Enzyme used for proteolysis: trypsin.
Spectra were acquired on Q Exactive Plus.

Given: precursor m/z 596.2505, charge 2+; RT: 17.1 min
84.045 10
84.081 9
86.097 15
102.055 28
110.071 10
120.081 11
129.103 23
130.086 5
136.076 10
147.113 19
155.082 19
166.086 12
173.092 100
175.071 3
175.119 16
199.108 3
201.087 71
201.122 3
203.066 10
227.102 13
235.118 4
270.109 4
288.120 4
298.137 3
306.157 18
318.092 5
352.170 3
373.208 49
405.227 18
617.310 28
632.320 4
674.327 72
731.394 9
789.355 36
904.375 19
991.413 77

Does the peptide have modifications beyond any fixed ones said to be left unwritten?
No, nothing to report.

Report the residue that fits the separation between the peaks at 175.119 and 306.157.
Difference 131.038, in line with methionine (M) (residue mass 131.040).

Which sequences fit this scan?
AESDDGPDVMR
Match confidence: very high
Not ruled out: -

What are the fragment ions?
immonium E-H2O = 84.045 | immonium E = 102.055 | int. GP = 155.082 | a2 = 173.092 | int. SD-CO = 175.071 | y1 = 175.119 | b2 = 201.087 | int. SD = 203.066 | b3-H2O = 270.109 | b3 = 288.120 | y2 = 306.157 | int. SDD = 318.092 | y3 = 405.227 | y5 = 617.310 | y6 = 674.327 | y7 = 789.355 | y8 = 904.375 | y9 = 991.413

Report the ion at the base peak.
The peak at m/z 173.092 is assigned to a2, which represents the first 2 residues (AE), charge 1+, minus CO.

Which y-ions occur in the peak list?
y1, y2, y3, y5, y6, y7, y8 and y9.

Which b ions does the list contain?
b2 and b3.

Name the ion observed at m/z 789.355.
The ion observed at m/z 789.355 is y7. It represents the last 7 residues (DGPDVMR), charge 1+.